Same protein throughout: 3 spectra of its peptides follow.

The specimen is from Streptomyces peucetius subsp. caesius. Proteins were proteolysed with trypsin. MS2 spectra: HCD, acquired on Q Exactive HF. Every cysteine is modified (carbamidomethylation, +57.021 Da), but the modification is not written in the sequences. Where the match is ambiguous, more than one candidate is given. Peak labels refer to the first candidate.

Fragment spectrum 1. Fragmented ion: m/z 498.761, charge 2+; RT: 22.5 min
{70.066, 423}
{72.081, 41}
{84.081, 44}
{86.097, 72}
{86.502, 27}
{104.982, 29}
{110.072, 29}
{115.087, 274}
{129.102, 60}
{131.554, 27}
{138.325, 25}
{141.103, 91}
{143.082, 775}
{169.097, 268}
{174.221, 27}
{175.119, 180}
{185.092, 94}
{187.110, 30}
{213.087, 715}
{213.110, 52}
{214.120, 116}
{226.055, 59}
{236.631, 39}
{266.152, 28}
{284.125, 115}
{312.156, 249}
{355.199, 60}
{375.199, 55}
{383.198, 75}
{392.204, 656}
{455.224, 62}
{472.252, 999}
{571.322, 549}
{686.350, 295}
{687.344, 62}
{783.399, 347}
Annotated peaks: y1 +R = 175.119 | y3 +AE = 375.199 | y4 +P = 472.252 | y5 +V = 571.322 | y6 +D = 686.350 | y7 +P = 783.399 | y7^2 = 392.204 | b2 +AA = 143.082 | b3 +A = 214.120 | y4-17 = 455.224 | y7-18^2 = 383.198 | a2 = 115.087 | int(AP-28) = 141.103 | int(AP) = 169.097 | int(PD-28) = 185.092 | int(PD) = 213.087 | int(APD) = 284.125 | int(PDV) = 312.156 | P immonium = 70.066 | V immonium = 72.081
Putative IDs:
  AAAPDVPAER | 99%

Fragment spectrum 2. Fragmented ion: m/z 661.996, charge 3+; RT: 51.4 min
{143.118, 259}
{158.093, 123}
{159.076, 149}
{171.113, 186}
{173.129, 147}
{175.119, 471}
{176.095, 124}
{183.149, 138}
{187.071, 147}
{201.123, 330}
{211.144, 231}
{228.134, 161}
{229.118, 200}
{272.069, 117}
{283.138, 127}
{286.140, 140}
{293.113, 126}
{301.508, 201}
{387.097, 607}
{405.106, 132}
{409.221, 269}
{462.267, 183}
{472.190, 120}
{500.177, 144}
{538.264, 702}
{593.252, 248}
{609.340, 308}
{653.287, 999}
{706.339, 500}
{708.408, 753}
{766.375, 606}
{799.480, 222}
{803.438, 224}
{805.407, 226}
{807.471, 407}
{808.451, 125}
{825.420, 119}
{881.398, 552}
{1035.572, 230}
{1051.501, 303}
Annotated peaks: y1 +R = 175.119 | y3 +FS = 409.221 | y4 +E = 538.264 | y5 +N[Deamidated] = 653.287 | y6 +I = 766.375 | y7 +D = 881.398 | y9 +GL = 1051.501 | b5 = 593.252 | b6 +I = 706.339 | b7 +V = 805.407 | y1-17 = 158.093 | b3-18 = 283.138 | int(GL-28) = 143.118 | int(GL) = 171.113 | int(LD-28) = 201.123 | int(VQ) = 228.134 | int(LD) = 229.118 | int(GLD) = 286.140 | int(YE) = 293.113
Putative IDs:
  DGKYEIVQGLDIN[Deamidated]EFSR | 99%

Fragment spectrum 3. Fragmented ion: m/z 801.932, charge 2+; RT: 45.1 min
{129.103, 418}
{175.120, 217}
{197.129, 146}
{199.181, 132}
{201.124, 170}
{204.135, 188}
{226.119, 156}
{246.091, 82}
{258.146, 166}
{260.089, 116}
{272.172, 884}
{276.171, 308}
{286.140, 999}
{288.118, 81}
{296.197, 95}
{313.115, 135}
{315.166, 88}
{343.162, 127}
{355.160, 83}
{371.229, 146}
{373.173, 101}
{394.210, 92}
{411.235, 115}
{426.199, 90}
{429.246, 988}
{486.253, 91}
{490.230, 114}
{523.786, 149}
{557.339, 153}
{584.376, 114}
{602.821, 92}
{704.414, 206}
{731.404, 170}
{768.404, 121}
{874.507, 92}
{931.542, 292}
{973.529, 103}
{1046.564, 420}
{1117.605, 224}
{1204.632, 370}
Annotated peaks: y2 +GK = 204.135 | y4 +PQ = 429.246 | y5 +K = 557.339 | y6 +F = 704.414 | y8 +GI = 874.507 | y9 +G = 931.542 | y10 +N[Deamidated] = 1046.564 | y10^2 = 523.786 | y11 +A = 1117.605 | y12 +S = 1204.632 | y12^2 = 602.821 | b3 +GDL = 286.140 | b5 +LS = 486.253 | y1-18 = 129.103 | y3-17 = 315.166 | y4-18 = 411.235 | a3 = 258.146 | int(LS) = 201.124 | int(PQ) = 226.119 | int(FK) = 276.171 | int(N[Deamidated]GGI) = 343.162
Putative IDs:
  GDLLSAN[Deamidated]GGIFKPQGK | 99%

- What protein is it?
  Malate dehydrogenase (mdh, A0ABY6IAB7).

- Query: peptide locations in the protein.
  GDLLSANGGIFKPQGK (100-115), AAAPDVPAER (143-152), DGKYEIVQGLDINEFSR (290-306).

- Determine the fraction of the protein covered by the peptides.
  13% (43 of 329 residues).